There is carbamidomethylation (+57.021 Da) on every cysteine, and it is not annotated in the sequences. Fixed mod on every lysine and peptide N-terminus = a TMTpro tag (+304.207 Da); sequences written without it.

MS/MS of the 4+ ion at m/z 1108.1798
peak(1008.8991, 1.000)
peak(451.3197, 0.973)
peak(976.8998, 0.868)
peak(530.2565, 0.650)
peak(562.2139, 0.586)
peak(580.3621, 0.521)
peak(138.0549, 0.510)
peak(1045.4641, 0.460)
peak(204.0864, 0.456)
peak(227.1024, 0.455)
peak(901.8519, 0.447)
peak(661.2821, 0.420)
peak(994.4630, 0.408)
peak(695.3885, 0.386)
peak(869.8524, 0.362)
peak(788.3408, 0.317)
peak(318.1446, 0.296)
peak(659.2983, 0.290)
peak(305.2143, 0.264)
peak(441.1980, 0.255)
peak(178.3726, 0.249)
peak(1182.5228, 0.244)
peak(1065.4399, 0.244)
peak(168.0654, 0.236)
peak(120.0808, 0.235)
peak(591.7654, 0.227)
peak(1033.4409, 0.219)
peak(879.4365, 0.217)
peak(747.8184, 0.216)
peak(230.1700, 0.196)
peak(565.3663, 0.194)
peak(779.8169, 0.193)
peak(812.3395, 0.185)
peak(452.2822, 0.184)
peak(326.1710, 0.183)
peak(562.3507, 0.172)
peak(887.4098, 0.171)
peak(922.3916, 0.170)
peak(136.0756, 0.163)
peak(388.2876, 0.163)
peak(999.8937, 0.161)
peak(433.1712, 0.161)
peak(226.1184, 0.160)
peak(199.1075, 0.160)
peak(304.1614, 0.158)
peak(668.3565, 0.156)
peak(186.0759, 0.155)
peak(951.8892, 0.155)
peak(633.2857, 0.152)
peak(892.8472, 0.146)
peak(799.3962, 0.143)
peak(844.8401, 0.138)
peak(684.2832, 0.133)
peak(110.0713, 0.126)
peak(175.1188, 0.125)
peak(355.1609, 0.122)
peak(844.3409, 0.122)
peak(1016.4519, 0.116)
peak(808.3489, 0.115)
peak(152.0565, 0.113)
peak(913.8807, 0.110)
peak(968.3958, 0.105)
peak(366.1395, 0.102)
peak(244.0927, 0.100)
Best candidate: FSEMMDHM[Oxidation]GGDEDVDLPEVDGADDDS[Phospho]QDS[Phospho]DDEK
Conf.: fairly confident, 90%
Elemental formula: C160[13C]14H265N39[15N]4O81P2S3 | Theoretical neutral mass: 4428.6927 Da | Backbone bonds with an ion: 13 of 32 | Protein match: Prostaglandin E synthase 3 (Ptges3, Q9R0Q7) | Measured neutral mass: 4428.690 Da | Residues whose order the peaks leave open: S2-E3, M5-D6, M8-D11, V14-D15, P17-D30
Matched peaks:
peak(1008.8991, 1.000) (b15^2)
peak(451.3197, 0.973) (y1)
peak(976.8998, 0.868) (unknown)
peak(530.2565, 0.650) (unknown)
peak(562.2139, 0.586) (unknown)
peak(580.3621, 0.521) (y2)
peak(138.0549, 0.510) (unknown)
peak(1045.4641, 0.460) (b6)
peak(204.0864, 0.456) (unknown)
peak(227.1024, 0.455) (unknown)
peak(901.8519, 0.447) (b13^2)
peak(661.2821, 0.420) (unknown)
peak(994.4630, 0.408) (y6-H3PO4)
peak(695.3885, 0.386) (y3)
peak(869.8524, 0.362) (unknown)
peak(788.3408, 0.317) (unknown)
peak(318.1446, 0.296) (unknown)
peak(659.2983, 0.290) (unknown)
peak(305.2143, 0.264) (whole tag)
peak(441.1980, 0.255) (internal-PEVD)
peak(178.3726, 0.249) (unknown)
peak(1182.5228, 0.244) (b7)
peak(1065.4399, 0.244) (b16^2)
peak(168.0654, 0.236) (unknown)
peak(120.0808, 0.235) (Imm-F)
peak(591.7654, 0.227) (b7^2)
peak(1033.4409, 0.219) (unknown)
peak(879.4365, 0.217) (y5-H3PO4)
peak(747.8184, 0.216) (unknown)
peak(230.1700, 0.196) (unknown)
peak(565.3663, 0.194) (unknown)
peak(779.8169, 0.193) (b11^2)
peak(812.3395, 0.185) (unknown)
peak(452.2822, 0.184) (b1)
peak(326.1710, 0.183) (internal-DLP)
peak(562.3507, 0.172) (y2-H2O)
peak(887.4098, 0.171) (unknown)
peak(922.3916, 0.170) (unknown)
peak(136.0756, 0.163) (unknown)
peak(388.2876, 0.163) (unknown)
peak(999.8937, 0.161) (b15-H2O^2)
peak(433.1712, 0.161) (unknown)
peak(226.1184, 0.160) (unknown)
peak(199.1075, 0.160) (unknown)
peak(304.1614, 0.158) (unknown)
peak(668.3565, 0.156) (b3)
peak(186.0759, 0.155) (unknown)
peak(951.8892, 0.155) (unknown)
peak(633.2857, 0.152) (unknown)
peak(892.8472, 0.146) (b13-H2O^2)
peak(799.3962, 0.143) (b4)
peak(844.8401, 0.138) (b12^2 M+1)
peak(684.2832, 0.133) (unknown)
peak(110.0713, 0.126) (Imm-H)
peak(175.1188, 0.125) (unknown)
peak(355.1609, 0.122) (unknown)
peak(844.3409, 0.122) (b12^2)
peak(1016.4519, 0.116) (unknown)
peak(808.3489, 0.115) (unknown)
peak(152.0565, 0.113) (unknown)
peak(913.8807, 0.110) (unknown)
peak(968.3958, 0.105) (unknown)
peak(366.1395, 0.102) (unknown)
peak(244.0927, 0.100) (internal-DGA)

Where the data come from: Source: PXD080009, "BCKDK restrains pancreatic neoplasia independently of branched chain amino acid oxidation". The material is from Mus musculus. Pancreas ground under liquid nitrogen, lysed with SDC, S-trap tryptic digestion, TMTpro 16-plex labelling, Fe-NTA phosphopeptide enrichment, nanoLC Orbitrap Fusion Lumos with FAIMS, DDA hrMS2. Sample details: material: pancreas tissue; extract: phosphopeptide enrichment (Fe-NTA). Digestion: trypsin. Note that the data were acquired on Orbitrap Fusion Lumos with HCD fragmentation.